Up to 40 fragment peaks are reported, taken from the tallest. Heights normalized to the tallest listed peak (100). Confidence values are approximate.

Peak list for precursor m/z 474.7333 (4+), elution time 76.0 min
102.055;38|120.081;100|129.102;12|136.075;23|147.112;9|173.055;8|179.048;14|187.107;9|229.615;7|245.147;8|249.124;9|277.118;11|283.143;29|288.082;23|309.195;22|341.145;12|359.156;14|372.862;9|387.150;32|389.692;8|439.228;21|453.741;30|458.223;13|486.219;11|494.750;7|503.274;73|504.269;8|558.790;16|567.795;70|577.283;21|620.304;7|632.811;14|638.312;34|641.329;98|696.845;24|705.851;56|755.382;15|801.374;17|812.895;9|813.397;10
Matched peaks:
imm E	102.055
imm F	120.081
a2	129.102
y1	147.112
internal GD	173.055
y2-NH3	187.107
internal EF-CO	249.124
internal EF	277.118
internal GDD	288.082
y5^2	309.195
a4	359.156
b4	387.150
y8^2	453.741
a5	458.223
b5	486.219
y9^2	503.274
y10-H2O^2	558.790
y10^2	567.795
y11-NH3^2	632.811
y11^2	641.329
y12-H2O^2	696.845
y12^2	705.851
y13^2	755.382
y14^2	812.895
y14^2 isotope	813.397
Sequence: VGDDVEFEVSSDRRTGK 99%
Mods: none
Formula: C78H126N24O31
Intensity explained: 76%
Species: Homo sapiens
Observed mass: 1894.904 Da
Stretches of unproven order: V1-D3, S10-D12, R13-G16

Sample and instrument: Sample source (organism): Homo sapiens. Recorded for this sample: material: colorectal tissue, microdissected cells (FFPE); clinical group: normal mucosa. Protein cleavage by trypsin. Spectra were acquired by HCD fragmentation.